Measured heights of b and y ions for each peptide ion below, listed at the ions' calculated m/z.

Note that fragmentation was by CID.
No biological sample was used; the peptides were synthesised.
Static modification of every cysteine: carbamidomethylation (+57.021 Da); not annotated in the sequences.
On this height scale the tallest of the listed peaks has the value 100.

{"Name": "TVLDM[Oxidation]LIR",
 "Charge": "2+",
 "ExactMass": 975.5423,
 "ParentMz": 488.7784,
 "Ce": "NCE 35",
 "peak_list": [[175.119,11,"y1"],[201.123,51,"b2"],[288.203,12,"y2"],[314.207,8,"b3"],[332.178,1,"y5 2+"],[401.287,4,"y3"],[429.234,3,"b4"],[548.323,9,"y4"],[576.270,2,"b5"],[663.349,41,"y5"],[689.354,6,"b6"],[776.433,100,"y6"],[802.438,11,"b7"],[875.502,1,"y7"]]}

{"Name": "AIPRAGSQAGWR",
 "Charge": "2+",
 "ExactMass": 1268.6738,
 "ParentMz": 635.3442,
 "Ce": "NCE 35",
 "peak_list": [[185.128,2,"b2"],[282.181,1,"b3"],[327.190,4,"b7 2+"],[352.677,1,"y6 2+"],[361.198,2,"y2"],[381.188,1,"y7 2+"],[391.219,2,"b8 2+"],[418.220,7,"y3"],[426.738,1,"b9 2+"],[438.282,12,"b4"],[455.249,1,"b10 2+"],[489.257,13,"y4"],[494.757,2,"y9 2+"],[509.319,5,"b5"],[543.284,100,"y10 2+"],[548.288,8,"b11 2+"],[566.341,3,"b6"],[617.315,37,"y5"],[653.373,3,"b7"],[704.347,5,"y6"],[761.369,27,"y7"],[781.432,15,"b8"],[832.406,59,"y8"],[852.469,18,"b9"],[909.490,23,"b10"],[988.507,1,"y9"],[1085.560,1,"y10"],[1095.569,29,"b11"]]}

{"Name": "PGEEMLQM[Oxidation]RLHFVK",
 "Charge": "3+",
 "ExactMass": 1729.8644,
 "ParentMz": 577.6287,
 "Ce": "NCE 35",
 "peak_list": [[197.128,1,"y3 2+"],[246.181,5,"y2"],[284.124,5,"b3"],[393.250,8,"y3"],[400.250,2,"y6 2+"],[413.167,9,"b4"],[530.309,5,"y4"],[537.797,1,"y8 2+"],[544.207,6,"b5"],[594.340,4,"y9 2+"],[601.289,2,"b10 2+"],[643.393,3,"y5"],[657.291,5,"b6"],[659.860,21,"y10 2+"],[669.818,36,"b11 2+"],[724.381,16,"y11 2+"],[743.352,56,"b12 2+"],[785.350,16,"b7"],[788.902,21,"y12 2+"],[792.887,100,"b13 2+"],[799.494,5,"y6"],[817.413,92,"y13 2+"],[932.385,2,"b8"],[1201.570,1,"b10"],[1338.629,1,"b11"]]}

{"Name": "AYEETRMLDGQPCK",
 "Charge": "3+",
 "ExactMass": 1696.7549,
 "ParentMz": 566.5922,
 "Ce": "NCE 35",
 "peak_list": [[235.108,10,"b2"],[295.142,1,"y5 2+"],[307.143,1,"y2"],[352.655,1,"y6 2+"],[364.150,3,"b3"],[375.674,2,"b6 2+"],[404.196,11,"y3"],[409.197,2,"y7 2+"],[441.195,2,"b7 2+"],[474.717,3,"y8 2+"],[493.193,3,"b4"],[497.737,26,"b8 2+"],[532.255,2,"y4"],[552.768,3,"y9 2+"],[555.250,9,"b9 2+"],[583.761,1,"b10 2+"],[589.276,8,"y5"],[594.241,2,"b5"],[603.292,9,"y10 2+"],[647.790,11,"b11 2+"],[667.813,22,"y11 2+"],[696.317,1,"b12 2+"],[704.303,22,"y6"],[732.334,100,"y12 2+"],[750.342,3,"b6"],[776.332,4,"b13 2+"],[813.866,5,"y13 2+"],[817.387,6,"y7"],[881.382,5,"b7"],[948.428,2,"y8"],[994.466,1,"b8"],[1109.493,1,"b9"],[1166.515,1,"b10"],[1294.573,1,"b11"]]}

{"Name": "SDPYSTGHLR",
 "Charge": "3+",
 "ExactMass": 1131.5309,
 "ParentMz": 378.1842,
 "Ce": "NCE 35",
 "peak_list": [[175.119,24,"y1"],[203.066,10,"b2"],[213.135,19,"y3 2+"],[288.203,50,"y2"],[292.169,7,"y5 2+"],[300.119,100,"b3"],[335.685,20,"y6 2+"],[423.175,24,"b8 2+"],[425.262,57,"y3"],[463.182,17,"b4"],[465.743,38,"y8 2+"],[482.283,48,"y4"],[583.331,21,"y5"],[651.262,1,"b6"],[670.363,4,"y6"],[708.284,3,"b7"],[833.426,3,"y7"],[958.427,1,"b9"]]}

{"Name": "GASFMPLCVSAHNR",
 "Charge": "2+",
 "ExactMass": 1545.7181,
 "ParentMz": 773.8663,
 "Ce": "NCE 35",
 "peak_list": [[289.162,2,"y2"],[363.166,3,"b4"],[422.198,1,"y7 2+"],[426.221,6,"y3"],[478.740,1,"y8 2+"],[494.207,8,"b5"],[497.258,7,"y4"],[527.267,21,"y9 2+"],[584.290,18,"y5"],[591.260,2,"b6"],[592.787,16,"y10 2+"],[666.321,8,"y11 2+"],[683.358,9,"y6"],[686.810,3,"b13 2+"],[704.344,3,"b7"],[709.837,9,"y12 2+"],[843.389,12,"y7"],[864.374,2,"b8"],[956.473,5,"y8"],[963.443,4,"b9"],[1050.475,2,"b10"],[1053.526,100,"y9"],[1121.512,2,"b11"],[1184.566,8,"y10"],[1258.571,4,"b12"],[1331.635,1,"y11"],[1372.614,2,"b13"],[1418.667,1,"y12"]]}

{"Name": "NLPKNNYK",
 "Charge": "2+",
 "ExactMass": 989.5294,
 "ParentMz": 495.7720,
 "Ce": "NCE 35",
 "peak_list": [[147.113,2,"y1"],[227.145,2,"b4 2+"],[228.134,12,"b2"],[269.635,2,"y4 2+"],[284.166,1,"b5 2+"],[310.176,13,"y2"],[325.187,3,"b3"],[341.188,3,"b6 2+"],[382.208,38,"y6 2+"],[424.219,4,"y3"],[438.751,11,"y7 2+"],[453.282,8,"b4"],[538.262,7,"y4"],[567.325,1,"b5"],[666.357,4,"y5"],[681.368,2,"b6"],[763.410,100,"y6"],[844.431,5,"b7"],[876.494,1,"y7"]]}

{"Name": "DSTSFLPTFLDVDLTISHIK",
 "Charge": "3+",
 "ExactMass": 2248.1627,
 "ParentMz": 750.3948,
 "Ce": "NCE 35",
 "peak_list": [[260.197,1,"y2"],[299.190,1,"y5 2+"],[304.114,1,"b3"],[391.146,3,"b4"],[397.256,1,"y3"],[406.255,1,"y7 2+"],[484.288,4,"y4"],[513.303,1,"y9 2+"],[538.214,5,"b5"],[597.372,3,"y5"],[627.359,2,"y11 2+"],[651.298,11,"b6"],[698.420,3,"y6"],[799.943,87,"y14 2+"],[811.504,1,"y7"],[849.399,1,"b8"],[856.485,100,"y15 2+"],[926.531,2,"y8"],[930.019,93,"y16 2+"],[973.535,77,"y17 2+"],[995.494,1,"b18 2+"],[996.467,1,"b9"],[1024.059,29,"y18 2+"],[1067.575,1,"y19 2+"],[1109.551,1,"b10"],[1140.626,1,"y10"],[1224.578,1,"b11"],[1253.710,1,"y11"],[1323.647,1,"b12"],[1400.778,1,"y12"],[1438.674,1,"b13"],[1501.826,1,"y13"],[1598.879,1,"y14"]]}

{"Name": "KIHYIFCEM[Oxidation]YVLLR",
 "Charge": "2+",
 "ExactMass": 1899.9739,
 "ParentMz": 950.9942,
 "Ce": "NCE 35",
 "peak_list": [[288.203,2,"y2"],[379.245,9,"b3"],[401.287,10,"y3"],[481.749,1,"b7 2+"],[500.355,4,"y4"],[542.309,12,"b4"],[546.271,1,"b8 2+"],[550.267,1,"y8 2+"],[623.802,1,"y9 2+"],[655.393,24,"b5"],[663.419,7,"y5"],[701.320,1,"b10 2+"],[750.854,1,"b11 2+"],[802.461,14,"b6"],[807.396,2,"b12 2+"],[810.454,8,"y6"],[830.405,100,"y12 2+"],[863.938,2,"b13 2+"],[886.947,16,"y13 2+"],[939.497,7,"y7"],[962.492,3,"b7"],[1091.534,8,"b8"],[1099.527,31,"y8"],[1238.570,2,"b9"],[1246.596,79,"y9"],[1359.680,53,"y10"],[1401.633,3,"b10"],[1500.701,8,"b11"],[1522.743,36,"y11"],[1613.786,4,"b12"],[1659.802,5,"y12"],[1726.870,6,"b13"],[1772.886,1,"y13"]]}

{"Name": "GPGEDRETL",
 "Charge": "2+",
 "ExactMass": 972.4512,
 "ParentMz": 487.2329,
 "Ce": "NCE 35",
 "peak_list": [[155.081,16,"b2"],[212.103,12,"b3"],[233.150,21,"y2"],[306.640,2,"b6 2+"],[317.164,1,"y5 2+"],[341.146,39,"b4"],[362.192,6,"y3"],[371.162,4,"b7 2+"],[381.685,2,"y6 2+"],[410.196,9,"y7 2+"],[421.686,82,"b8 2+"],[456.173,14,"b5"],[458.722,85,"y8 2+"],[518.293,28,"y4"],[612.274,10,"b6"],[633.320,100,"y5"],[741.316,38,"b7"],[762.363,19,"y6"],[819.384,92,"y7"],[842.364,31,"b8"],[916.437,1,"y8"]]}

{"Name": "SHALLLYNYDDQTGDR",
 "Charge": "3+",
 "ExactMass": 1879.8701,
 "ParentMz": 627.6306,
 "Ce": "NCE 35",
 "peak_list": [[175.119,1,"y1"],[225.098,2,"b2"],[288.640,5,"y5 2+"],[290.146,6,"y2"],[296.135,5,"b3"],[318.197,5,"b6 2+"],[346.154,4,"y6 2+"],[347.167,22,"y3"],[399.729,13,"b7 2+"],[409.219,4,"b4"],[448.215,48,"y4"],[456.751,13,"b8 2+"],[485.199,36,"y8 2+"],[522.303,39,"b5"],[538.282,62,"b9 2+"],[542.221,48,"y9 2+"],[576.274,14,"y5"],[595.796,54,"b10 2+"],[635.388,43,"b6"],[653.309,15,"b11 2+"],[680.294,11,"y11 2+"],[691.301,33,"y6"],[717.338,27,"b12 2+"],[736.836,100,"y12 2+"],[767.862,22,"b13 2+"],[793.378,5,"y13 2+"],[796.373,6,"b14 2+"],[798.451,37,"b7"],[806.328,66,"y7"],[828.897,6,"y14 2+"],[853.886,9,"b15 2+"],[912.494,33,"b8"],[969.391,24,"y8"],[1075.557,6,"b9"],[1083.434,7,"y9"],[1190.584,3,"b10"],[1246.497,1,"y10"],[1305.611,1,"b11"]]}